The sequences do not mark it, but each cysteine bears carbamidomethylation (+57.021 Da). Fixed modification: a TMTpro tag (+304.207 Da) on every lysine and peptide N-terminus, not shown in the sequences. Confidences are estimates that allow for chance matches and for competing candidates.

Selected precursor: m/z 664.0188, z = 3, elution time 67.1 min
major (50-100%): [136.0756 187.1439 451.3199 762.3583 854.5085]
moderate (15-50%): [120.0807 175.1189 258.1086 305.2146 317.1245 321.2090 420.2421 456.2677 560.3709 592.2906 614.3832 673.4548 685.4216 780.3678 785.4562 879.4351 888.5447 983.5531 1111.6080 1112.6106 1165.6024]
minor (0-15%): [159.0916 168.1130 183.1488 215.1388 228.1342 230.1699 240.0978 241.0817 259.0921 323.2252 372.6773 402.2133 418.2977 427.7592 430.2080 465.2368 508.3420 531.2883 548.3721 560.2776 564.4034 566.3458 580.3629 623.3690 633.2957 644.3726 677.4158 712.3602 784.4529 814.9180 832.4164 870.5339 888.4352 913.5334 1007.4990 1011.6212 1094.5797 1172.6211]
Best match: N(+0.98)GDTSVQEPLLNLER, 0.99
Modifications: deamidation on N1 | Calculated mass: 1989.0339 Da | Cleavages seen: 9 of 14 | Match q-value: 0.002 | Source protein: Small ribosomal subunit protein mS34 (Mrps34, Q9JIK9) | Precursor neutral mass: 1989.035 Da | Residues the ladder does not order: G2-D3, T4-S5, P9-L10, N12-E14
Identified fragments:
- y1+ +R, 175.12
- y4+ +NLE, 531.29
- y5+ +L, 644.37
- y7+ +PL, 854.51
- y7++, 427.76
- y8+ +E, 983.55
- y9+ +Q, 1111.61
- b1+ +N(+0.98), 420.24
- b3+ +GD, 592.29
- b5+ +TS, 780.37
- b6+ +V, 879.44
- b7+ +Q, 1007.50
- y9-NH3+, 1094.58
- b5-H2O+, 762.36
- whole tag, 305.21
- y9+ M+1, 1112.61

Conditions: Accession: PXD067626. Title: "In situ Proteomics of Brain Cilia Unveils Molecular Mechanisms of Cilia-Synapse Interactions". The sample material stems from Mus musculus. Recorded for this sample: extract: streptavidin-enriched biotinylated proteins; fraction: fraction 3. Digested with trypsin. Fragmentation = HCD.